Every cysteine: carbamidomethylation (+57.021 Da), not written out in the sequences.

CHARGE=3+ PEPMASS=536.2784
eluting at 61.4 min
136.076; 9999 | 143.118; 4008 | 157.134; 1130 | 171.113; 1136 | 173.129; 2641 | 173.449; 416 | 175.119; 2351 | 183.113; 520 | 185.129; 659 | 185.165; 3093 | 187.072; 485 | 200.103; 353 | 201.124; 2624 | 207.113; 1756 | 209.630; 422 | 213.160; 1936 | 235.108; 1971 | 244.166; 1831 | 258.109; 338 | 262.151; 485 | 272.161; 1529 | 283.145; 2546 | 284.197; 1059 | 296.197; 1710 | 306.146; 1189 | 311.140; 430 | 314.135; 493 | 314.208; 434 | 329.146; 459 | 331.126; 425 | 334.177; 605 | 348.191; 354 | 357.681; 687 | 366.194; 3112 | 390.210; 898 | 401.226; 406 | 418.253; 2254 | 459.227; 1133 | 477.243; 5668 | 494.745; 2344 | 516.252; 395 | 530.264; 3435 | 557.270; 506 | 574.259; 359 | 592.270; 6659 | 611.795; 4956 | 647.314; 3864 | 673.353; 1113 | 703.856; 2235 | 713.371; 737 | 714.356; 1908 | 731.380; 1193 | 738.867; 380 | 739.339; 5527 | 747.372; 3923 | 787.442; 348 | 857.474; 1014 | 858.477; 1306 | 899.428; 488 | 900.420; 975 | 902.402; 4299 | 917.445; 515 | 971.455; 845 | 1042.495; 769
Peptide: ISLAYAAGEPTDSRR, probability 0.99
Mods: none
Theoretical neutral mass: 1605.8111 Da
Explained intensity: 60%
Backbone bonds with an ion: 10 of 14
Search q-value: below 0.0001
From protein: R-phenyllactate dehydratase, medium subunit (fldB, D5RC20)
Species: Fusobacterium nucleatum
Precursor neutral mass: 1605.813 Da
Peak annotations:
- 136.076: imm. Y
- 157.134: LA-CO internal
- 173.129: a2+
- 175.119: y1+
- 183.113: b2-H2O+
- 185.129: LA internal
- 187.072: GE internal
- 200.103: AAG internal
- 201.124: b2+
- 207.113: AY-CO internal
- 209.630: y3++
- 235.108: AY internal
- 258.109: AGE internal
- 272.161: SLA internal
- 296.197: b3-H2O+
- 306.146: AYA internal
- 314.135: PTD internal
- 314.208: b3+
- 329.146: AAGE internal
- 348.191: LAY internal
- 357.681: y6-NH3++
- 366.194: y6++
- 401.226: y3-NH3+
- 418.253: y3+
- 459.227: y8++
- 494.745: y9++
- 516.252: y4-NH3+
- 530.264: y10++
- 557.270: PTDSR internal
- 611.795: y11++
- 647.314: y12++
- 703.856: y13++
- 713.371: y6-H2O+
- 714.356: y6-NH3+
- 731.380: y6+
- 747.372: y14++
- 899.428: y8-H2O+
- 900.420: y8-NH3+
- 917.445: y8+
- 971.455: y9-NH3+
- 1042.495: y10-NH3+
Likely also present: GIYFDSGTGR (2+, m/z 536.76): b2+ 171.113, b3+ 334.177, y4+ 390.210, y5+ 477.243, y6+ 592.270, y7+ 739.339, y8+ 902.402

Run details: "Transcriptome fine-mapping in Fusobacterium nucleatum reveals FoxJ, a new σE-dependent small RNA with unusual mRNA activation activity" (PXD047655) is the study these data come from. Biological source: Fusobacterium nucleatum subsp. nucleatum ATCC 23726. The protease used was trypsin. Fragment spectra were generated by HCD and measured on Orbitrap Fusion.